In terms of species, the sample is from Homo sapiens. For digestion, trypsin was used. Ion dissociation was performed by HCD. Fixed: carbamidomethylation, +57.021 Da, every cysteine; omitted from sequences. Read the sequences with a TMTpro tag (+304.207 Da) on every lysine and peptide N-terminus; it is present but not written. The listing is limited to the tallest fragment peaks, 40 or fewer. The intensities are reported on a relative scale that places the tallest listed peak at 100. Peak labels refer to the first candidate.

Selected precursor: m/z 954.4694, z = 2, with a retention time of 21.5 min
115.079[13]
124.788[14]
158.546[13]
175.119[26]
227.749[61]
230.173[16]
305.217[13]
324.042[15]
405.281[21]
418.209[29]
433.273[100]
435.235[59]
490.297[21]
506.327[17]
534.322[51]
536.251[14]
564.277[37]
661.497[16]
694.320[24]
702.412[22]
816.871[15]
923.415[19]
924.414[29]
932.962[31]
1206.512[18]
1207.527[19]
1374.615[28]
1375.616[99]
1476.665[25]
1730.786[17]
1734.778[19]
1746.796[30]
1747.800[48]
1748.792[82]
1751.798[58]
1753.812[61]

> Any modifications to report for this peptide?
No reportable modification.

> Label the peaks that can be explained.
175.119 (y(1)); 435.235 (y(3)); 564.277 (y(4)); 923.415 (y(7)); 1374.615 (y(12)); 433.273 (b(1)); 534.322 (b(2)); 702.412 (b(4)); 418.209 (y(3)-NH3); 405.281 (a(1)); 506.327 (a(2)); 305.217 (tag ion)

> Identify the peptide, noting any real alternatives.
QTPAGPETEEEPYR
Chance of being right: 0.99

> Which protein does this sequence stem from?
Metaxin-1 (MTX1, Q13505), residues 403 to 416.